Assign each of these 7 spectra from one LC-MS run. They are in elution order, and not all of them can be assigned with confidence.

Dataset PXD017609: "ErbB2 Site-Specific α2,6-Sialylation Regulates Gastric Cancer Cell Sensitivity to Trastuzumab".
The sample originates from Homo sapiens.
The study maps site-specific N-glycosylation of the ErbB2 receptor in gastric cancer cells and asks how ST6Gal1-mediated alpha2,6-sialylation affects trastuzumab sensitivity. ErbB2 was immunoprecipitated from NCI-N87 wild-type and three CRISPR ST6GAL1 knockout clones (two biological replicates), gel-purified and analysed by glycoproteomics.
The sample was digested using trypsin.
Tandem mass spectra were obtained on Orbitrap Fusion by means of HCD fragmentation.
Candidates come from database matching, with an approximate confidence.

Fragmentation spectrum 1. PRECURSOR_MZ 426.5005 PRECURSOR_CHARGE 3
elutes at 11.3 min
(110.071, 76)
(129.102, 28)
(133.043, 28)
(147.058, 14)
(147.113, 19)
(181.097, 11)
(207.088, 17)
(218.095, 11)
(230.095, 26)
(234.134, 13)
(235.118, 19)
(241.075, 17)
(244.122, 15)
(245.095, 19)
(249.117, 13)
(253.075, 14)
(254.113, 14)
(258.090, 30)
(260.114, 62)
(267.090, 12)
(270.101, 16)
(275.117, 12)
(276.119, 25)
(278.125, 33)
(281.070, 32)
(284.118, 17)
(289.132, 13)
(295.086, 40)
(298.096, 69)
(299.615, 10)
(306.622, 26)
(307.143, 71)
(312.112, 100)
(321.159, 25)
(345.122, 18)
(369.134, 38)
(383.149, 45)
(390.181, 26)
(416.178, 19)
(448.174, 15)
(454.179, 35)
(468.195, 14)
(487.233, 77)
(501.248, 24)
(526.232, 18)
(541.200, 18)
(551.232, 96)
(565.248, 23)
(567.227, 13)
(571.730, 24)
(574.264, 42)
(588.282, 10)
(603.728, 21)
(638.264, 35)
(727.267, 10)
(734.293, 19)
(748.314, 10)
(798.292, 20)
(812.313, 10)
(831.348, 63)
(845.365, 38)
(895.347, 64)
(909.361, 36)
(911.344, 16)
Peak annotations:
- imm H, 110.071
- y1-H2O, 129.102
- imm C(cam), 133.043
- y1, 147.113
- a2, 218.095
- y4-CH4SO++, 244.122
- y4++, 276.119
- y2-H2O, 289.132
- y2, 307.143
- PC[Carbamidomethyl]S internal, 345.122
- b3, 383.149
- y3-CH4SO, 390.181
- y7-CH4SO++, 416.178
- y7++, 448.174
- y3, 454.179
- y4-CH4SO, 487.233
- y4, 551.232
- y9-CH4SO++, 571.730
- y5-CH4SO, 574.264
- y9++, 603.728
- y5, 638.264
- b6, 727.267
- y6-CH4SO, 734.293
- y6, 798.292
- y7-CH4SO, 831.348
- y7, 895.347
First choice: AC[Propionamide]HPC[Carbamidomethyl]SPM[Oxidation]C[Carbamidomethyl]K, 70%

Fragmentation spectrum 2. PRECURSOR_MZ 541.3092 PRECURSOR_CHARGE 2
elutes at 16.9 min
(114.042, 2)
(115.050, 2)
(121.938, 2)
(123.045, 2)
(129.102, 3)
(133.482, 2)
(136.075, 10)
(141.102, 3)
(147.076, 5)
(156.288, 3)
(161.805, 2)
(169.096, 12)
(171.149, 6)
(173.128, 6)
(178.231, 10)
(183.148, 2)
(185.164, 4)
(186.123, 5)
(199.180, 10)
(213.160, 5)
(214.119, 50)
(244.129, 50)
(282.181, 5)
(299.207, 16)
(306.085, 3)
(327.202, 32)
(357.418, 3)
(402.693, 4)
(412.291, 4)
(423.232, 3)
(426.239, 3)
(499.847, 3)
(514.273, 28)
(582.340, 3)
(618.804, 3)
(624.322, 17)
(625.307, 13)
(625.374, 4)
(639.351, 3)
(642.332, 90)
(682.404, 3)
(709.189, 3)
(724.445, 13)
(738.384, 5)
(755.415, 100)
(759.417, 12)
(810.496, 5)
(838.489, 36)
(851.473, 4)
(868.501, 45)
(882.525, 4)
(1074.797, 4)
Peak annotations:
- b2, 115.050
- y1, 147.076
- VL-CO internal, 185.164
- a3, 186.123
- VL internal, 213.160
- b3, 214.119
- y2, 244.129
- a4, 299.207
- b4, 327.202
- y7-NH3++, 426.239
- y4, 514.273
- y5-NH3, 625.307
- y5, 642.332
- b7, 724.445
- y6-NH3, 738.384
- y6, 755.415
- a8, 810.496
- b8, 838.489
- y7-NH3, 851.473
- y7, 868.501
First choice: GGVLIQRNPQ, 99%
Error: -0.1 ppm
Matched intensity: 77%

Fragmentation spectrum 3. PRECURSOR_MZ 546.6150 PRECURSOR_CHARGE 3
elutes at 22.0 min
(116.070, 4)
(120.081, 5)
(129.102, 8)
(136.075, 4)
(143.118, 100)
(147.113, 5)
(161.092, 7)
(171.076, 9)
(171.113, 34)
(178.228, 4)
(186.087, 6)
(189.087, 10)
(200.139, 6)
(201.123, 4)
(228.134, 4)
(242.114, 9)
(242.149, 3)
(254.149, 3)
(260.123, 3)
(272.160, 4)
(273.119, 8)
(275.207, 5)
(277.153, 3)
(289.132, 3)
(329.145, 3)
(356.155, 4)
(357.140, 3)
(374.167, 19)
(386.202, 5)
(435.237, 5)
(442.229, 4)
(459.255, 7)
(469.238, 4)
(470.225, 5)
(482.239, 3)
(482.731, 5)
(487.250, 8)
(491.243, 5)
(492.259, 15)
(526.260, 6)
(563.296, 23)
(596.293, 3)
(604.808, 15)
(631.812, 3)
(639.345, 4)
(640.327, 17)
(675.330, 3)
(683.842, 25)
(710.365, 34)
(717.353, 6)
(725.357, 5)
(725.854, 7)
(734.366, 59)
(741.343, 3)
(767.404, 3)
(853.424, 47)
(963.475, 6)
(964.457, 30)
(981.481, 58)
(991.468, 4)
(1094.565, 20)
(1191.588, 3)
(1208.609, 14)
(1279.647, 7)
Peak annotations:
- imm F, 120.081
- y1-H2O, 129.102
- a2, 143.118
- y1, 147.113
- TS-CO internal, 161.092
- TS-H2O internal, 171.076
- b2, 171.113
- AN internal, 186.087
- TS internal, 189.087
- NI-CO internal, 200.139
- VT internal, 201.123
- NI internal, 228.134
- TSA-H2O internal, 242.114
- IQ internal, 242.149
- b3-H2O, 254.149
- TSA internal, 260.123
- b3, 272.160
- SAN internal, 273.119
- y2, 275.207
- C[Carbamidomethyl]K internal, 289.132
- TSAN internal, 374.167
- SANI internal, 386.202
- y3, 435.237
- y8-H2O++, 482.239
- y8-NH3++, 482.731
- y8++, 491.243
- y4, 492.259
- b6-H2O, 526.260
- y5, 563.296
- y10-NH3++, 596.293
- y10++, 604.808
- y11-NH3++, 631.812
- b7-H2O, 639.345
- y11++, 640.327
- y12-NH3++, 675.330
- y12++, 683.842
- y6, 710.365
- y13-H2O++, 725.357
- y13-NH3++, 725.854
- y13++, 734.366
- b8-H2O, 767.404
- y7, 853.424
- y8-H2O, 963.475
- y8-NH3, 964.457
- y8, 981.481
- y9, 1094.565
- y10-NH3, 1191.588
- y10, 1208.609
- y11, 1279.647
First choice: AVTSANIQE[Methyl]FAGC[Carbamidomethyl]KK, 90%
Error: -0.7 ppm
Matched intensity: 91%

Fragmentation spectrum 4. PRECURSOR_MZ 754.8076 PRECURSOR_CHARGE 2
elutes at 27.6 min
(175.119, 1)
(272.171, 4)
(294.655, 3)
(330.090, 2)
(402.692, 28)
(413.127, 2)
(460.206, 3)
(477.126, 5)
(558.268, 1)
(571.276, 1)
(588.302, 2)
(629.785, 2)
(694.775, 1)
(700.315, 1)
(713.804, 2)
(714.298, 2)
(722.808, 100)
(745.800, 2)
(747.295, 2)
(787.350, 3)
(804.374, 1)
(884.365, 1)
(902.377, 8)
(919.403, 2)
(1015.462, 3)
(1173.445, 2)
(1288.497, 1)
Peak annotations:
- y1, 175.119
- y2, 272.171
- b2, 330.090
- y6++, 402.692
- b3-CH4SO, 413.127
- y7++, 460.206
- b3, 477.126
- y4-NH3, 571.276
- y4, 588.302
- y5-NH3, 700.315
- prec-CH4SO++, 722.808
- prec-H2O++, 745.800
- y6-NH3, 787.350
- y6, 804.374
- y7-NH3, 902.377
- y7, 919.403
- y8-NH3, 1015.462
- b9-CH4SO, 1173.445
First choice: C[Pyro-carbamidomethyl]WM[Oxidation]IDSEC[Carbamidomethyl]RPR, 70%

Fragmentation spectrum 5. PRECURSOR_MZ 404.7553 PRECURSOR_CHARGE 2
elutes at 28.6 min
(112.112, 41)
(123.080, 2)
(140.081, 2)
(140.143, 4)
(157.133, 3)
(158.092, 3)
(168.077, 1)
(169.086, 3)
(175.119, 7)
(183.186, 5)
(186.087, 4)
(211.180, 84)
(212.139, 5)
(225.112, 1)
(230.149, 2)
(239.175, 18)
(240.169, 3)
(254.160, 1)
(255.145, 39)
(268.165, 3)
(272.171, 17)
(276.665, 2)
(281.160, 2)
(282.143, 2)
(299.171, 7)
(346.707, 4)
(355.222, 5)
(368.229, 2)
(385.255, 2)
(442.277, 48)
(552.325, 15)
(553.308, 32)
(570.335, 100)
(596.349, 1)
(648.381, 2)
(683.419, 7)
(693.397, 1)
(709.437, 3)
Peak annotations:
- y1-NH3, 158.092
- y1, 175.119
- QG internal, 186.087
- a2, 211.180
- b2, 239.175
- y2-H2O, 254.160
- y2-NH3, 255.145
- GLP internal, 268.165
- y2, 272.171
- LQG internal, 299.171
- y3-NH3, 368.229
- y3, 385.255
- y4, 442.277
- y5-NH3, 553.308
- y5, 570.335
- y6, 683.419
First choice: [Delta:H(2)C(2)]-VLQGLPR, 85%
Error: -0.8 ppm
Matched intensity: 78%

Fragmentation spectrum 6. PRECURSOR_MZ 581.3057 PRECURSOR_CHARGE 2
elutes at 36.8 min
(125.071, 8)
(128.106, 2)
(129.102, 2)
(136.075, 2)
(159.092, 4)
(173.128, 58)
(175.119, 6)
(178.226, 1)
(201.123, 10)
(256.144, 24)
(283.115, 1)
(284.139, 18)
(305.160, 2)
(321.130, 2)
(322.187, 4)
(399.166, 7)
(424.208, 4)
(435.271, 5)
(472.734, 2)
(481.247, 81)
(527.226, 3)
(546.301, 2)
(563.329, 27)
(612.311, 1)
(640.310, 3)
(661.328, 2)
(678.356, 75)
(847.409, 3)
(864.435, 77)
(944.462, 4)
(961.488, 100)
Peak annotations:
- imm W, 159.092
- a2, 173.128
- y1, 175.119
- b2, 201.123
- PW-CO internal, 256.144
- PW internal, 284.139
- y2-NH3, 305.160
- y2, 322.187
- PWD internal, 399.166
- y6-NH3++, 424.208
- y3, 435.271
- y7-NH3++, 472.734
- y7++, 481.247
- PWDQ internal, 527.226
- y4-NH3, 546.301
- y4, 563.329
- PWDQL internal, 640.310
- y5-NH3, 661.328
- y5, 678.356
- y6-NH3, 847.409
- y6, 864.435
- y7-NH3, 944.462
- y7, 961.488
First choice: TVPWDQLFR, 99%
Error: -0.9 ppm
Matched intensity: 96%

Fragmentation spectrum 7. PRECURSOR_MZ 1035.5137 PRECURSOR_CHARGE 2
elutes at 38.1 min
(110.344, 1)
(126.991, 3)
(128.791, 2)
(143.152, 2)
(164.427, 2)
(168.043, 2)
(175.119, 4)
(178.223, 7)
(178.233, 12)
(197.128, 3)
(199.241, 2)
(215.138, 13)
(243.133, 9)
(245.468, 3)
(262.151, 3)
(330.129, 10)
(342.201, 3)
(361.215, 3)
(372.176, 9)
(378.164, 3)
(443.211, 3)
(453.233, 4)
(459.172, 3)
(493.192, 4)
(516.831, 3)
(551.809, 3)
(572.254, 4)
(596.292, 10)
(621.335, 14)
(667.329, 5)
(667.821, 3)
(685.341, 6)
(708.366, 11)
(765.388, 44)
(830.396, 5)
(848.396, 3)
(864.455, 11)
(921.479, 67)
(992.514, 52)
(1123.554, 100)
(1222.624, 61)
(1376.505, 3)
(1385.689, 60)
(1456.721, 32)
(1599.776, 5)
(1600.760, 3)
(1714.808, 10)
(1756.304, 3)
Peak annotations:
- y1, 175.119
- a2, 215.138
- b2, 243.133
- y2, 262.151
- DE[Methyl]A internal, 330.129
- ILD internal, 342.201
- y3, 361.215
- LDE[Methyl] internal, 372.176
- E[Methyl]AY internal, 378.164
- LDE[Methyl]A internal, 443.211
- b4-H2O, 453.233
- DE[Methyl]AY internal, 493.192
- b5-H2O, 596.292
- y5, 621.335
- b6-H2O, 667.329
- b6, 685.341
- y6, 708.366
- y7, 765.388
- b7-H2O, 830.396
- b7, 848.396
- y8, 864.455
- y9, 921.479
- y10, 992.514
- y11, 1123.554
- y12, 1222.624
- y13, 1385.689
- y14, 1456.721
- y15, 1599.776
- y16, 1714.808
First choice: EILDE[Methyl]AYVMAGVGSPYVSR, 90%
Error: -0.5 ppm
Matched intensity: 90%